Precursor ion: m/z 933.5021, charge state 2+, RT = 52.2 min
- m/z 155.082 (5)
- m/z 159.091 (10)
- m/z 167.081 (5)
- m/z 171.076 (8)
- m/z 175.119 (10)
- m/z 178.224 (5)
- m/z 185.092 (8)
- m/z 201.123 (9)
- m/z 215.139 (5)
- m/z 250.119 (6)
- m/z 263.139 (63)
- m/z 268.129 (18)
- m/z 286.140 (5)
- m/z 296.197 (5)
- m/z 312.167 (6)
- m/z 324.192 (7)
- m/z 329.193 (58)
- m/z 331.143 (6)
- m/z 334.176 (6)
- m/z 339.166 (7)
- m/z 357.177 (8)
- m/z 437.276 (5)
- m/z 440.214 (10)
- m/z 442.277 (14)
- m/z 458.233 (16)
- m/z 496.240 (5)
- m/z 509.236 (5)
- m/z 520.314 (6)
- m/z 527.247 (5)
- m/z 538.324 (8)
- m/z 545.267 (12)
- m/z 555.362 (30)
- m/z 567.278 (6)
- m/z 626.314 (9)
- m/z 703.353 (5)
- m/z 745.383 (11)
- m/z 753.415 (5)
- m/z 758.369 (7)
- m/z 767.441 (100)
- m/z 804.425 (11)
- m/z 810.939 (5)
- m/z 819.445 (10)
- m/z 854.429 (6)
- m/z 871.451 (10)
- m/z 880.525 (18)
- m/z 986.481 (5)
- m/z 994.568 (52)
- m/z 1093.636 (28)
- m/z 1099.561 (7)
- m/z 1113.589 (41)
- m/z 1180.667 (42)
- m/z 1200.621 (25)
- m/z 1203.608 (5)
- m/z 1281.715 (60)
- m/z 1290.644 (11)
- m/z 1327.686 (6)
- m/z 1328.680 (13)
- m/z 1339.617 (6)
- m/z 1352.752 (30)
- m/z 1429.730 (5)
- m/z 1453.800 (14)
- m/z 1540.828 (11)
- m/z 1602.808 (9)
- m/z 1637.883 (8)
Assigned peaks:
y1 175.119
y3 329.193
y4 442.277
y5 555.362
y7 767.441
y8 880.525
y9 994.568
y10 1093.636
y11 1180.667
y12 1281.715
y13 1352.752
y14 1453.800
y15 1540.828
y16 1637.883
y16++ 819.445
b10 986.481
b11 1099.561
y3-NH3 312.167
y16-NH3++ 810.939
b5-H2O 496.240
b6-H2O 567.278
b9-H2O 854.429
a2 201.123
int(PG) 155.082
int(PS-H2O) 167.081
int(PS) 185.092
int(PST-H2O) 268.129
int(PST) 286.140
int(PSTA) 357.177
int(NIPD) 440.214
Match: DLPSTATSVNIPDLLPGR
Assignment confidence: 0.99
Lower-ranked matches: nothing close
PTMs: none
Monoisotopic mass: 1864.9894 Da
Error: +0.1 ppm
Matched intensity: 62%
Cleavages seen: 14 of 17
Species: Homo sapiens
Termini: one end was not made by the enzyme
Residues the ladder does not order: D1-L2, P12-D13, P16-G17

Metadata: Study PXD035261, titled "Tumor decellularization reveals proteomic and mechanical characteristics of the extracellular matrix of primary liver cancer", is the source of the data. Species sampled: Homo sapiens. Proteins were proteolysed with trypsin. The fragmentation method was HCD, and the measurements were made on Orbitrap Fusion Lumos.